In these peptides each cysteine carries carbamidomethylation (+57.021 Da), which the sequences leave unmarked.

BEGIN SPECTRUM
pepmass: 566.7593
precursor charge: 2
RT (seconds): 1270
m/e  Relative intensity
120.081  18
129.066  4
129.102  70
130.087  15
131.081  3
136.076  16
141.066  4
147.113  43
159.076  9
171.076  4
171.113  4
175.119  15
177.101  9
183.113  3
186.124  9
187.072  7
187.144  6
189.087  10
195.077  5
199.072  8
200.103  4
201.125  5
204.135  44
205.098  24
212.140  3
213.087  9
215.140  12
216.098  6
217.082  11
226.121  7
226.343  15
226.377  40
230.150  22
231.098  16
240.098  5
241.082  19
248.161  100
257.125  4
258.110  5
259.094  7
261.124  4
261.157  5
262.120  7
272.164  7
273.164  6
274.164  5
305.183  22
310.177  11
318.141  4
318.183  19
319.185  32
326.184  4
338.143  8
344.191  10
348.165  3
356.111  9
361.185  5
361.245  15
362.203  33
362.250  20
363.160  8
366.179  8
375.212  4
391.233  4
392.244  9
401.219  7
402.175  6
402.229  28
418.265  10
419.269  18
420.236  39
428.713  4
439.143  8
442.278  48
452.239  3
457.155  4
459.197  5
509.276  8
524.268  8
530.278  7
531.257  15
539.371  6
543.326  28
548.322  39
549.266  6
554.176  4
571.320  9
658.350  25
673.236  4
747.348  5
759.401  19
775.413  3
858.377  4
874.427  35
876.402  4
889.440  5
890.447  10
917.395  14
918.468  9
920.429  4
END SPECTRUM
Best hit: EEDTDTPGLR (very strong, 99%)
Monoisotopic mass: 1131.5044 Da
Bond coverage: 6 of 9
Protein's organism: Homo sapiens
Order not fixed by the main ion series: P7-L9
Annotated peaks: y1 (175.12), a2 (231.10), b2-H2O (241.08), b2 (259.09), y5++ (272.16), b3-H2O (356.11), y8-H2O++ (428.71), y4 (442.28), b4-H2O (457.16), y5 (543.33), y6 (658.35), b6-H2O (673.24), y7 (759.40), y8 (874.43)

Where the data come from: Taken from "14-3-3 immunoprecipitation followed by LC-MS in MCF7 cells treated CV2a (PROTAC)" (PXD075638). Sample source (organism): Homo sapiens. Digestion of the proteins employed trypsin. Instrument used: Orbitrap Exploris 480. Fragmentation used: HCD.